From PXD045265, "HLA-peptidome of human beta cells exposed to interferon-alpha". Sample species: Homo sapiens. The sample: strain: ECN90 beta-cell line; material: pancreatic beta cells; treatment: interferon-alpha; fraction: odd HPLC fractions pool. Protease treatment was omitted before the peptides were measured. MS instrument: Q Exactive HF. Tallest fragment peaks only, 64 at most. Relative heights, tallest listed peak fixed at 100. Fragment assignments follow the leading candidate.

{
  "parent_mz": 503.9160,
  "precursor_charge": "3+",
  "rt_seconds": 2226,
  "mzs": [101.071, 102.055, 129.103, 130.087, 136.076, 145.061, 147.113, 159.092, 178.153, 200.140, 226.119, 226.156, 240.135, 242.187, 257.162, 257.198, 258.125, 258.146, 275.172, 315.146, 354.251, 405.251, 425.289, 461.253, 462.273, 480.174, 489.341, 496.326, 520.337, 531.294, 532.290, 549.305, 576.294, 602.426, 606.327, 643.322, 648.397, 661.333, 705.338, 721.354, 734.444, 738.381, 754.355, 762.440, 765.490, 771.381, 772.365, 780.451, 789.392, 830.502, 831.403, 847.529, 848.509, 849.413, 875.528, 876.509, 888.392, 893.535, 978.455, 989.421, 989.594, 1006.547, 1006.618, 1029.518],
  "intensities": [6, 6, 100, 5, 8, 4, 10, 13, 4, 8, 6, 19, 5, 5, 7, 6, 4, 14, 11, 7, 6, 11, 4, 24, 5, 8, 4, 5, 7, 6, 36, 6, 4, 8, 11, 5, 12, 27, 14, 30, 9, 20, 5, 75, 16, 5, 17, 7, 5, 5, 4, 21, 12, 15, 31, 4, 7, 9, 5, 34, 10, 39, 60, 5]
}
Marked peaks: [(147.113, "y1"), (275.172, "y2"), (461.253, "y3"), (532.290, "y4"), (661.333, "y5"), (789.392, "y6"), (242.187, "b2"), (405.251, "b3"), (462.273, "b4"), (549.305, "b5"), (606.327, "b6"), (721.354, "b7"), (849.413, "b8"), (978.455, "b9"), (129.103, "y1-18"), (130.087, "y1-17"), (257.162, "y2-18"), (258.146, "y2-17"), (643.322, "y5-18"), (771.381, "y6-18"), (772.365, "y6-17"), (531.294, "b5-18"), (831.403, "b8-18"), (101.071, "imm(Q)"), (102.055, "imm(E)"), (136.076, "imm(Y)"), (159.092, "imm(W)")]
Proposed peptide: KLYGSGDQEAWQK
Match confidence: 99%
Modifications: none | Formula: C67H100N18O22 | Share of listed intensity explained: 44% | Protein match: Cytosol aminopeptidase (LAP3, P28838) | Position in protein: 176-188 | Organism: Homo sapiens | Neutral mass: 1508.726 Da | Order not shown by the fragments: K1-L2